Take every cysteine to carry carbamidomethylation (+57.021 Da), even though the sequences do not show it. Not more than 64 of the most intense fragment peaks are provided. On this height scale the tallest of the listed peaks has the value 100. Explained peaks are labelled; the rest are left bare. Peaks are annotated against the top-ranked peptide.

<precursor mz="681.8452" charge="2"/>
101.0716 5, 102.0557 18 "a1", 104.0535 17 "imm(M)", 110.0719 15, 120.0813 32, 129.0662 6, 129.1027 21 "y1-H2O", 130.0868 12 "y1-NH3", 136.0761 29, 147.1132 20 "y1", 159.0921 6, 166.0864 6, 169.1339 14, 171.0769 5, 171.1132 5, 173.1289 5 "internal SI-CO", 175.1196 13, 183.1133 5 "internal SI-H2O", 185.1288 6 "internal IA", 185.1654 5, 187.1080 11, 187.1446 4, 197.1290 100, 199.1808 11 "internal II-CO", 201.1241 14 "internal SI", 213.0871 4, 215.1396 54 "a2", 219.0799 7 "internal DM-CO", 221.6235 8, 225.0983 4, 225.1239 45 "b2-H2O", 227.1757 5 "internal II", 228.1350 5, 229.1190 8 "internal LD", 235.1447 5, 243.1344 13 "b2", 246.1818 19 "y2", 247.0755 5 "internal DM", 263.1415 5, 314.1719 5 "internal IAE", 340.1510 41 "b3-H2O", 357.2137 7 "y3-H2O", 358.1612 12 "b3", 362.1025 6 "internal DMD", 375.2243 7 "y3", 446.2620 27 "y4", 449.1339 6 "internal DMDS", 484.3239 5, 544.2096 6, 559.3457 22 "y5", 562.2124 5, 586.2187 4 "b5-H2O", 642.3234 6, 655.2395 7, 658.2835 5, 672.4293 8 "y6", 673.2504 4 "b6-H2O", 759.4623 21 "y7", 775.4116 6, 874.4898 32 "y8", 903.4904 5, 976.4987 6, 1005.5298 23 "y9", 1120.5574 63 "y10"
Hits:
#1 [Acetyl]-SLDMDSIIAEVK (0.99)
Precursor error: +0.7 ppm
Share of listed intensity explained: 63%
Cleavages seen: 10 of 11
Organism: Homo sapiens

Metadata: The sample was taken from Homo sapiens. The digesting enzyme was trypsin. Fragmentation by HCD.